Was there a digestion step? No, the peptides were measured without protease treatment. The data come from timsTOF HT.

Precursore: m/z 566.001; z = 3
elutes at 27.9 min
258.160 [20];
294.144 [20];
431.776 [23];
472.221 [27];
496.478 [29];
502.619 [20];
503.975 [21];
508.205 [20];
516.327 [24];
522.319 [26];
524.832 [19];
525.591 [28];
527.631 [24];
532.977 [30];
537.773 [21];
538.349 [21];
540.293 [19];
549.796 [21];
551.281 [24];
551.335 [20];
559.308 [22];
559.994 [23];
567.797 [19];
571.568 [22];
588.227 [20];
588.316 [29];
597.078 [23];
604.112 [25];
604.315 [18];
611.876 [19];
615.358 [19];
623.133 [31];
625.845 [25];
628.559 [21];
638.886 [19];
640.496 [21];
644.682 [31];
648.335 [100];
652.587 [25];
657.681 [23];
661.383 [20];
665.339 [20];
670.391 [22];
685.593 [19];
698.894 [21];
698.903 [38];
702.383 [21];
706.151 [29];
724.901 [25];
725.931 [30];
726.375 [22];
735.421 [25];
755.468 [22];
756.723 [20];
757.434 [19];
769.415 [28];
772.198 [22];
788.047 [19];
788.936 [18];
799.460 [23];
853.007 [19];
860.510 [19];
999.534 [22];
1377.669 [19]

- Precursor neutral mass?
  The expression (m/z − 1.00728) × 3 evaluates to 1694.981 Da.

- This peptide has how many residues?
  15 amino acid residues.

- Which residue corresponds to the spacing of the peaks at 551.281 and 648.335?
  That is a gap of 97.054, so it matches proline (P) (residue mass 97.053).

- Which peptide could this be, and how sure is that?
  #1 VSLGKLVLTHPEKFQ (near certain, 99%)

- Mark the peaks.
  648.335 y5; 698.903 y12^2+; 532.977 y14^3+; 551.281 y4; 559.994 precursor-18^3+; 999.534 y8; 670.391 y11^2+; 549.796 y9^2+; 294.144 y2; 661.383 y11-18^2+; 524.832 b10^2+